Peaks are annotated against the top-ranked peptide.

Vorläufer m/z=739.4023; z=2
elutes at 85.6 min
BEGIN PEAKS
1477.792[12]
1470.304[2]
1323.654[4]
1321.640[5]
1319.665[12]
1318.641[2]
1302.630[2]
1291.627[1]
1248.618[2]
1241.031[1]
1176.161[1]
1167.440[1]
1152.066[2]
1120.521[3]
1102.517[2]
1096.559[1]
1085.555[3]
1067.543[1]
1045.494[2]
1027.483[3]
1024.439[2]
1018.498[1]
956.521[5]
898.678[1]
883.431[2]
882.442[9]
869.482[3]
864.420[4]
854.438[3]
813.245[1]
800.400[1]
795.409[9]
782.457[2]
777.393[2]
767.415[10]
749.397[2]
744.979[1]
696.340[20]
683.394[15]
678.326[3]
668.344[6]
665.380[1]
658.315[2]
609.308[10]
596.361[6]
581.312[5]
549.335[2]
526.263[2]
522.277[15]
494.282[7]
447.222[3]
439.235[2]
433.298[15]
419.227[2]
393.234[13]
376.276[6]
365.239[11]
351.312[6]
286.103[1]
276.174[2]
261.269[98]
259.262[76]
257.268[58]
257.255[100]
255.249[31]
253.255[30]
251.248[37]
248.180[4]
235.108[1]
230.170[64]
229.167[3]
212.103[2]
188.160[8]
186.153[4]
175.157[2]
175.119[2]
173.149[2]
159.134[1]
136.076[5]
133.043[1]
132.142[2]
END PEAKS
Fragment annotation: 376.276 (y1 +K[TMT6plex]); 433.298 (y2 +G); 596.361 (y3 +Y); 683.394 (y4 +S); 782.457 (y5 +V); 956.521 (y7 +SS); 393.234 (b1 +[TMT6plex]-Y); 522.277 (b2 +E); 609.308 (b3 +S); 696.340 (b4 +S); 795.409 (b5 +V); 882.442 (b6 +S); 1102.517 (b8 +YG); 665.380 (y4-H2O); 678.326 (b4-H2O); 777.393 (b5-H2O); 365.239 (a1); 494.282 (a2); 581.312 (a3); 668.344 (a4); 767.415 (a5); 1477.792 (parent); 136.076 (Y immonium); 230.170 (intact tag)
Best match: [TMT6plex]-YESSVSYGK[TMT6plex], 99%
Modified residues: a TMT 6/10/11-plex tag on the N-terminus and a TMT 6/10/11-plex tag on K9 | Elemental formula: C61[13C]8H106N12[15N]2O21 | Mass error: +2.3 ppm | Share of listed intensity explained: 31% | Bonds covered: 8 of 8 | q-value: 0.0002 | From protein: Uncharacterized protein (MGAL_10B092382B, A0A8B6HP92) | Residues: 824-832 | Observed mass: 1476.790 Da | Order not fixed by the main ion series: none

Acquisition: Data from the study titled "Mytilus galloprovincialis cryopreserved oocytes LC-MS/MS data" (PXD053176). Origin (species): Mytilus galloprovincialis. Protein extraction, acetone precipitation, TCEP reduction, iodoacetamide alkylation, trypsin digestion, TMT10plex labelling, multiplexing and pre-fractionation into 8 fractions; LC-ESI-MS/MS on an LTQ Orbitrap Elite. Sample conditions: material: oocytes; multiplexed conditions: seawater control, DMSO 1.5 M, ethylene glycol 1.5 M, each cryoprotectant with flash freezing or monitored slow freezing; fraction: 6. Protease: trypsin. The instrument in this experiment was LTQ Orbitrap Elite.